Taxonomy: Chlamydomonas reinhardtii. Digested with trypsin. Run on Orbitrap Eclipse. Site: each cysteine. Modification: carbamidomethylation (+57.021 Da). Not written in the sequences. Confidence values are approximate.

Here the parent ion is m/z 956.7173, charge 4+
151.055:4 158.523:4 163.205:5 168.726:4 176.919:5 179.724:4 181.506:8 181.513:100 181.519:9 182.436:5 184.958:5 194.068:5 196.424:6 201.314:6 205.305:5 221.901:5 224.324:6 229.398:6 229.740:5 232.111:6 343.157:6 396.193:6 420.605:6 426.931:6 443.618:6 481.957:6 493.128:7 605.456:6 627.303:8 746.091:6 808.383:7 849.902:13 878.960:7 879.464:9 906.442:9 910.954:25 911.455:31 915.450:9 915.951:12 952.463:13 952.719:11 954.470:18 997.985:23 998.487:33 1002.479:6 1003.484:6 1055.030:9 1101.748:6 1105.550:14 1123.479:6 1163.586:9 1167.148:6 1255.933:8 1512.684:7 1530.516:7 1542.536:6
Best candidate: QMPIHYGSPELAYQTISSPLATQM[+15.9949]PHAVGTAYGYK [0.60]
Neutral mass: 3822.840 Da
Labelled peaks: 1163.586: y11+, 910.954: y17++, 954.470: y18++, 997.985: y19++, 627.303: b11++, 808.383: b14++, 915.450: b16++, 1002.479: b18++, 911.455: y9-H2O+, 878.960: y17-CH4SO++, 1123.479: b10-NH3+, 849.902: b15-H2O++, 906.442: b16-H2O++, 232.111: a2+, 952.463: precursor-NH3++++, 879.464: y17-CH4SO++ isotope, 915.951: b16++ isotope, 952.719: precursor-NH3++++ isotope, 998.487: y19++ isotope